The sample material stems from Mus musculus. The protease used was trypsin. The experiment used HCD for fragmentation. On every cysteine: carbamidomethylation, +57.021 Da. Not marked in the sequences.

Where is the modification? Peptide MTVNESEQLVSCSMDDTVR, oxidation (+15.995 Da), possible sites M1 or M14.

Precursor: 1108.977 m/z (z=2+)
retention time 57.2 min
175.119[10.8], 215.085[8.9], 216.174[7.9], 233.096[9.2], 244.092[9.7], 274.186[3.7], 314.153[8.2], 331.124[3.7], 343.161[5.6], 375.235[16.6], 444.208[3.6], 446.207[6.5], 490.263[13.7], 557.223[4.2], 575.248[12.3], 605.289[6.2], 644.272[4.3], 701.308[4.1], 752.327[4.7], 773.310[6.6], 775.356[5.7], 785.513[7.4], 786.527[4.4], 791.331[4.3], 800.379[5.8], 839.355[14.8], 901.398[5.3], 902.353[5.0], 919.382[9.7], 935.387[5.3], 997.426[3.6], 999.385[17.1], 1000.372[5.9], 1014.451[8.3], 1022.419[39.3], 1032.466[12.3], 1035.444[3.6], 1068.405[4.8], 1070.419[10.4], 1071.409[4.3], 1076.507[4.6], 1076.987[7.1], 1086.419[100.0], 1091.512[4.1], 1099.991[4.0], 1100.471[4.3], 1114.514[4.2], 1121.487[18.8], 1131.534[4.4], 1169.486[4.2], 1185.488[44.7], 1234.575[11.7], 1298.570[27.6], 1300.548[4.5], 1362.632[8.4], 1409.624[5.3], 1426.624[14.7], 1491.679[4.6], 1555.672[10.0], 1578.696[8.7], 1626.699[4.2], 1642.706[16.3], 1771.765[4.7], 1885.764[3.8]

The ion evidence from y9 at 1086.419, y10 at 1185.488 and y11 at 1298.570 matches a modified M14 and not a modification on M1. MTVNESEQLVSCSM(ox)DDTVR, with M14 as the site.

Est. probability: 99%
Assigned peaks: 175.119: y1, 274.186: y2, 375.235: y3, 490.263: y4, 605.289: y5, 752.327: y6, 839.355: y7, 999.385: y8, 1086.419: y9, 1185.488: y10, 1298.570: y11, 1426.624: y12, 1555.672: y13, 1642.706: y14, 233.096: b2, 446.207: b4, 575.248: b5, 791.331: b7, 919.382: b8, 1032.466: b9, 1131.534: b10, 775.356: y7-CH4SO, 935.387: y8-CH4SO, 1022.419: y9-CH4SO, 1068.405: y9-H2O, 1121.487: y10-CH4SO, 1234.575: y11-CH4SO, 1362.632: y12-CH4SO, 1491.679: y13-CH4SO, 215.085: b2-H2O, 314.153: b3-H2O, 644.272: b6-H2O, 773.310: b7-H2O, 902.353: b8-NH3, 1014.451: b9-H2O, 1114.514: b10-NH3, 1100.471: precursor-NH3^2, 244.092: int(NE), 331.124: int(NES), 343.161: int(VNE), 444.208: int(TVNE)